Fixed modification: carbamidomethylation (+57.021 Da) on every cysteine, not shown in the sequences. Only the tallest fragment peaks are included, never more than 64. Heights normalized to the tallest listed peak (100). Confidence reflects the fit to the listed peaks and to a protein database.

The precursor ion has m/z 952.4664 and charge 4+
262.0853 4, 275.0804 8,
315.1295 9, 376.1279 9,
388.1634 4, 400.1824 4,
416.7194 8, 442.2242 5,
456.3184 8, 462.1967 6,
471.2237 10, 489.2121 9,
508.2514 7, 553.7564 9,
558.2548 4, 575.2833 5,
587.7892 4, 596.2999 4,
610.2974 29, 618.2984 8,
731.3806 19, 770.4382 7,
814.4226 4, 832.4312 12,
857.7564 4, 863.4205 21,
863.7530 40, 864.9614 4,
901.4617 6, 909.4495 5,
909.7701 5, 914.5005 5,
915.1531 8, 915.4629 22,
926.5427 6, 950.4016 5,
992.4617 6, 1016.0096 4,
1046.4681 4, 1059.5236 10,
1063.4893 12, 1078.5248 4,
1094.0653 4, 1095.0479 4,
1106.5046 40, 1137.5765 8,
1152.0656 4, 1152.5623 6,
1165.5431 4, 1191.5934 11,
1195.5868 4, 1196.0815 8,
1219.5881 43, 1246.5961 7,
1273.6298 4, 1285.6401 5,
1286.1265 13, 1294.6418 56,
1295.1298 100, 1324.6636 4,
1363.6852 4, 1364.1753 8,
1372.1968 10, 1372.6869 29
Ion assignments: y4+ = 456.32, y7+ +GQE = 770.44, y18++ = 1016.01, y19++ +S = 1059.52, y20++ +A = 1095.05, y21++ +N = 1152.07, y22++ +S = 1195.59, y24+++ +PT = 863.42, b5+ = 618.30, b6+ +L = 731.38, b7+ +T = 832.43, b7++ = 416.72, b8+ +C = 992.46, b9+ +N = 1106.50, b9++ = 553.76, b10+ +I = 1219.59, b10++ = 610.30, y24-NH3++ = 1286.13, b7-H2O+ = 814.42, a10+ = 1191.59, internal-TC = 262.09, internal-CN = 275.08, internal-NAE = 315.13, internal-TCN = 376.13, internal-CNI = 388.16, internal-PTSN = 400.18, internal-NAEF = 462.20, internal-LTCN = 489.21, internal-PTSNAS = 558.25, y24+++ 13C = 863.75, y21++ 13C = 1152.56, y22++ 13C = 1196.08
Suggested sequence: RNAEFLTCNIPTSNASNNMVTTEKVEN[+0.9840]GQEPVIK
How sure: 0.45
Could also be: RNAEFLTCNIPTSNASNN[+0.9840]MVTTEKVENGQEPVIK 0.25; RNAEFLTCNIPTSNASN[+0.9840]NMVTTEKVENGQEPVIK 0.20
From protein: Double-stranded RNA-specific adenosine deaminase (ADAR, P55265)
Position in protein: 385-418
Species: Homo sapiens

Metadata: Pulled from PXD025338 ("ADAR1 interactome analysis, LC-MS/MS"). Sampled organism(s): Homo sapiens. Transduced HEK-293T cells lysed in 1% NP-40; anti-FLAG or anti-MYC immunoprecipitation, urea wash and 8 M urea elution; LC-MS/MS on Q Exactive, searched as human isoforms database. The sample: strain: HEK-293T; material: cells. Protease: trypsin. The fragmentation method was HCD, and the measurements were made on Q Exactive.